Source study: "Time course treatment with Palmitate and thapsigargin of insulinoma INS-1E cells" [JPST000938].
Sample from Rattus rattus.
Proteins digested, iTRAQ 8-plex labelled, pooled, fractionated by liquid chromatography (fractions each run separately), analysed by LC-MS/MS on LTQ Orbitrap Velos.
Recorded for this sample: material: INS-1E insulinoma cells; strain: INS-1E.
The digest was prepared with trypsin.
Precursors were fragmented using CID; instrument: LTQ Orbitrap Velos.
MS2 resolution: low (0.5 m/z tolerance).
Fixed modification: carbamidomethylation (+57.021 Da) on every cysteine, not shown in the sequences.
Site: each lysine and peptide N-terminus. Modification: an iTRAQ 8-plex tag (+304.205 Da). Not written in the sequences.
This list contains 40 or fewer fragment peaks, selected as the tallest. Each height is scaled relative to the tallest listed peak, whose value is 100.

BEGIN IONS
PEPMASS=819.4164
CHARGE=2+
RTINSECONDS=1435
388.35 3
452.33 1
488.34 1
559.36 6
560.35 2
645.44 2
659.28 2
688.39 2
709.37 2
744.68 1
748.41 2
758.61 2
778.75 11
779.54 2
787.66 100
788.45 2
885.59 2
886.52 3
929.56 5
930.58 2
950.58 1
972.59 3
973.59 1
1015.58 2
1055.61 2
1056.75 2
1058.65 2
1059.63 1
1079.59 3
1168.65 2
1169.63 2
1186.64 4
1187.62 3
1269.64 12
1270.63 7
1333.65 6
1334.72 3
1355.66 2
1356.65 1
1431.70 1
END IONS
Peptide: M(+15.99)QELQEAQNAR
Posterior probability: 90%
Alternative assignments: n/a
PTMs: oxidation on M1; Formula: C59[13C]7H112N21[15N]O24S; Calculated mass: 1636.8146 Da; Order not shown by the fragments: L4-Q5, Q8-R11
Assigned peaks:
| m/z | ion |
|---|---|
| 488.34 | y4 |
| 559.36 | y5 |
| 688.39 | y6 |
| 929.56 | y8 |
| 1058.65 | y9 |
| 1186.64 | y10 |
| 452.33 | b1 |
| 709.37 | b3 |
| 950.58 | b5 |
| 1079.59 | b6 |
| 1168.65 | y10-H2O |
| 1169.63 | y10-NH3 |
| 560.35 | y5 iso1 |
| 930.58 | y8 iso1 |
| 1059.63 | y9 iso1 |
| 1187.62 | y10 iso1 |